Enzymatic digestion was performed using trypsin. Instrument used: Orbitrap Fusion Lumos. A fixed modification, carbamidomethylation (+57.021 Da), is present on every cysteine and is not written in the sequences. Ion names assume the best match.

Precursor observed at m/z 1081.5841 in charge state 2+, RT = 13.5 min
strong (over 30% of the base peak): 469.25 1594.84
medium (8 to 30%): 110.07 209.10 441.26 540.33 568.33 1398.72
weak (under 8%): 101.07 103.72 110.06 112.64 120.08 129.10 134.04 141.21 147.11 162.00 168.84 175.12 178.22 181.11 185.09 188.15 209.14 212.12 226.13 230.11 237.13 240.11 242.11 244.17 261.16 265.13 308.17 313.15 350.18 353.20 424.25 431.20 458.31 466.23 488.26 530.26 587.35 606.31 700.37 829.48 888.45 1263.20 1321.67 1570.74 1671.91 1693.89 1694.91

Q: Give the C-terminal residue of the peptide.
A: R, arginine.

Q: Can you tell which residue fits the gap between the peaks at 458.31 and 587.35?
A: Taking the difference yields 129.04, in agreement with glutamate (E), residue mass 129.04.

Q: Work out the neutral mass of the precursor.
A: The value is 2161.154 Da, the product of (m/z − 1.00728) and 2.

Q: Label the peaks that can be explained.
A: 175.12 y1, 458.31 y4, 587.35 y5, 829.48 y7, 1398.72 y12, 1594.84 y14, 261.16 b2, 469.25 b4, 568.33 b5, 888.45 b16(2+), 441.26 a4, 540.33 a5, 181.11 internal AH-CO, 185.09 internal PS, 209.10 internal AH, 209.14 internal HV-CO, 237.13 internal HV, 308.17 internal AHV, 313.15 internal PSQ, 101.07 imm Q, 110.07 imm H, 120.08 imm F

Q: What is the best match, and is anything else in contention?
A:
* FIAHVPVPSQQEIEEALVR [0.99]

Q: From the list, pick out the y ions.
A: y1, y4, y5, y7, y12 and y14.

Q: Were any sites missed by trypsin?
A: Missed sites: 0.

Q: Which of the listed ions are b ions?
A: b2, b4, b5 and b16.